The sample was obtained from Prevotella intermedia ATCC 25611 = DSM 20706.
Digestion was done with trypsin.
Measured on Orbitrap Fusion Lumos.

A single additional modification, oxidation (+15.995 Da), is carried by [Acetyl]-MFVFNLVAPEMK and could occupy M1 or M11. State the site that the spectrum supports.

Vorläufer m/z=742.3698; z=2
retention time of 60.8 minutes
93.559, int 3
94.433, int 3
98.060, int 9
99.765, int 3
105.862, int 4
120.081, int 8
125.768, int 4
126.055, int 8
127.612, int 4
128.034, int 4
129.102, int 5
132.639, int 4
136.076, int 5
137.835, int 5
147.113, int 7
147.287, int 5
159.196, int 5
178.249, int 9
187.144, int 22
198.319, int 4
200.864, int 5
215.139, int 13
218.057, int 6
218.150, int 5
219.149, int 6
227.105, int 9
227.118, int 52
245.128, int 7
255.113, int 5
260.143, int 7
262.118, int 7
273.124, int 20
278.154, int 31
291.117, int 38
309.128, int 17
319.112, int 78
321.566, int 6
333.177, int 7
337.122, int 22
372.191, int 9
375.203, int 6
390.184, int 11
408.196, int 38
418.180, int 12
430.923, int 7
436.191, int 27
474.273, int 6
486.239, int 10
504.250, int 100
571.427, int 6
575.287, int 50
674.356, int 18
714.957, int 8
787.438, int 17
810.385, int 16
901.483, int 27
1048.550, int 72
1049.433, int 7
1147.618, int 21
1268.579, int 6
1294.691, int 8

The signal assigned to y_4 at 504.250, y_5 at 575.287 and y_9 at 1048.550 is compatible with M1 and not with M11. The modification is placed on M1, which gives [Acetyl]-M[Oxidation]FVFNLVAPEMK.

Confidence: fairly high, 85%
Ion assignments:
120.081	immonium F
129.102	y_1-H2O
147.113	y_1
227.105	internal-PE
260.143	y_2-H2O
262.118	internal-FN
273.124	b_2-CH4SO
278.154	y_2
309.128	a_2
319.112	b_2-H2O
337.122	b_2
372.191	b_3-CH4SO
375.203	internal-FNL
408.196	a_3
418.180	b_3-H2O
436.191	b_3
474.273	internal-VFNL
486.239	y_4-H2O
504.250	y_4
575.287	y_5
674.356	y_6
787.438	y_7
810.385	b_6
901.483	y_8
1048.550	y_9
1147.618	y_10
1294.691	y_11